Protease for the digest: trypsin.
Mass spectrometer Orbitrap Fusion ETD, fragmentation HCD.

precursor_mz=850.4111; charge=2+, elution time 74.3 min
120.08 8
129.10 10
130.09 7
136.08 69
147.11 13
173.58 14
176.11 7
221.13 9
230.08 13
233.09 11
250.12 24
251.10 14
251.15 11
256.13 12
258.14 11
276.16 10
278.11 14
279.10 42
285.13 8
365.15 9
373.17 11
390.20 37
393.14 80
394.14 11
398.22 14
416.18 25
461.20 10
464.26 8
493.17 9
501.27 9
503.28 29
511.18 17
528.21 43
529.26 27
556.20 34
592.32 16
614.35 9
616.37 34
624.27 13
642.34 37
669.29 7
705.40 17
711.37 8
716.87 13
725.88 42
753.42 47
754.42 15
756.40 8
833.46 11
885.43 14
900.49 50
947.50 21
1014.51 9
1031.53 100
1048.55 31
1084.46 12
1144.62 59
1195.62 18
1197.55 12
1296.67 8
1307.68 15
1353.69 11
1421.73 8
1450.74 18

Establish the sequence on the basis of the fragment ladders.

The precursor is at m/z 850.4111, its charge is 2+, and its neutral mass is 1698.808 Da.

Series: y; read from: C-terminus; start: water plus a proton (19.018):
y1 147.11: +128.09 = K
y2 276.16: +129.05 = E
y3 390.20: +114.04 = N
y4 503.28: +113.08 = L/I
y5 616.37: +113.09 = L/I
y6 753.42: +137.05 = H
y7 900.49: +147.07 = F
y8 1031.53: +131.04 = M
y9 1144.62: +113.09 = L/I
y10 1307.68: +163.06 = Y
y11 1421.73: +114.05 = N
From the last y ion to the whole peptide (MH+): 278.08 = possibly D + Y, or M + M(+15.99) (order not shown)

b ladder (N-terminus first), start = proton (1.007):
b2 279.10: +278.09 = possibly D + Y, or F + M, or M + M(+15.99) (order not shown)
b3 393.14: +114.04 = N
b4 556.20: +163.06 = Y
b5 669.29: +113.09 = L/I
b? 1084.46: +415.17 = residues left unassigned

Reading, N- to C-terminus: <278.09>NYLMFHLLNEK (unresolved stretches are given as masses). L is written for L/I.

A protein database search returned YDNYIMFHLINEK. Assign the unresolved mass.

YD weighs 278.090, for the gap of 278.09.
The peptide's calculated mass is 1698.808 Da.

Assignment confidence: almost certain
Peaks accounted for: y8 (1031.53); b3 (393.14); immonium Y (136.08); y9 (1144.62); y7 (900.49); y6 (753.42); a4 (528.21); b2 (279.10); y3 (390.20); y5 (616.37); b4 (556.20); y4 (503.28); int. IMFH (529.26); int. MFH (416.18); int. NY-CO (250.12); y10 (1307.68); a2 (251.10); int. FHL (398.22); int. NY (278.11); y1 (147.11); int. DN (230.08); b8 (1084.46); y2-H2O (258.14); int. HL (251.15); y3-NH3 (373.17); y1-H2O (129.10); y2 (276.16); y8-NH3 (1014.51); a3 (365.15); int. FH (285.13); immonium F (120.08); y11++ (711.37); y11 (1421.73); y1-NH3 (130.09); b5 (669.29)